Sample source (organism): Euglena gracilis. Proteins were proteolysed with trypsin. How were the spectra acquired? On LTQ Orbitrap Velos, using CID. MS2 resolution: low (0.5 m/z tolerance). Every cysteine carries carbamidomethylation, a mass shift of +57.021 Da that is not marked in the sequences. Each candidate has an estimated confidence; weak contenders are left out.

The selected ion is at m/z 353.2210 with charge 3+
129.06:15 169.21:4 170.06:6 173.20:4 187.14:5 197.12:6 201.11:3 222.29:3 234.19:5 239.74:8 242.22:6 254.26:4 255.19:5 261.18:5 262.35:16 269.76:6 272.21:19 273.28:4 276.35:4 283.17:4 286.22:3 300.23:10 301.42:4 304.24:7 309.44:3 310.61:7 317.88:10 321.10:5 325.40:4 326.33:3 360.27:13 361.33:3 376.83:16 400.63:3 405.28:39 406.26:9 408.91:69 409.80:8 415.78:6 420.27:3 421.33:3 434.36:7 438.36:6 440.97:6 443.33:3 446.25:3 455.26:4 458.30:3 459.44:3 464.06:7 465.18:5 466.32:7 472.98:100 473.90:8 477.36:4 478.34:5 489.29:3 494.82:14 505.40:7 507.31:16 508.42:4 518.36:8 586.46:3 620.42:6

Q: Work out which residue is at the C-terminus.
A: Lysine, symbol K.

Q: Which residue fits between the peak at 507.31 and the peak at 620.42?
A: Subtraction gives 113.11, which matches the residue mass of leucine or isoleucine (L/I) (113.08).

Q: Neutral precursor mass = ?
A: M = (m/z − 1.00728) × 3 = 1056.641 Da.

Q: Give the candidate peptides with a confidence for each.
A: IKPVLM(ox)VNK [confident, 99%]

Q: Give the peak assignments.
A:
- 129.06: y1-H2O
- 242.22: b2
- 261.18: y2
- 360.27: y3
- 361.33: y3 iso1
- 408.91: y7++
- 438.36: b4
- 472.98: y8++
- 507.31: y4
- 508.42: y4 iso1
- 620.42: y5

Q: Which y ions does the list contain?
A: y2, y3, y4, y5, y7 and y8.

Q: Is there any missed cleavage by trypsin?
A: No missed sites.